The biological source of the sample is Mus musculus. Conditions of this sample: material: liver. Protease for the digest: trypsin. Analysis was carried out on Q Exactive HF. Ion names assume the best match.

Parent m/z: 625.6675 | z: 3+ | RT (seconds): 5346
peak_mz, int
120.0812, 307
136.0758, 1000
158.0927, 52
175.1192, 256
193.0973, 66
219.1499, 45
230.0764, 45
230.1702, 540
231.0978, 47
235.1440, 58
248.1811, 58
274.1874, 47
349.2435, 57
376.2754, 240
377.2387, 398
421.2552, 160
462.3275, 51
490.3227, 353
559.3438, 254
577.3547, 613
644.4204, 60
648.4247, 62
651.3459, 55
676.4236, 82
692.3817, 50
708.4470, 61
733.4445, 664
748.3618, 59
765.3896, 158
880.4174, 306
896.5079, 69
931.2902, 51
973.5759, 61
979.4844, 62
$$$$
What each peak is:
y(1): 175.1192
y(2): 274.1874
y(3): 421.2552
y(5): 651.3459
y(6): 765.3896
y(7): 880.4174
y(8): 979.4844
b(1): 377.2387
b(2): 490.3227
b(3): 577.3547
b(4): 676.4236
b(5): 733.4445
b(6): 896.5079
y(1)-NH3: 158.0927
y(6)-NH3: 748.3618
b(3)-H2O: 559.3438
a(1): 349.2435
a(2): 462.3275
a(4): 648.4247
int DN: 230.0764
int TE: 231.0978
Imm-F: 120.0812
Imm-Y: 136.0758
cleaved tag: 230.1702
Leading candidate: [TMT6plex]-FISVGYVDNTEFVR - high, 98%
Mods: a TMT 6/10/11-plex tag on the N-terminus; Formula: C84[13C]4H132N19[15N]O25; Theoretical neutral mass: 1873.9777 Da; Mass error: +1.6 ppm; Matched intensity: 88%; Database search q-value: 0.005; Observed mass: 1873.981 Da; Residues the ladder does not order: T10-E11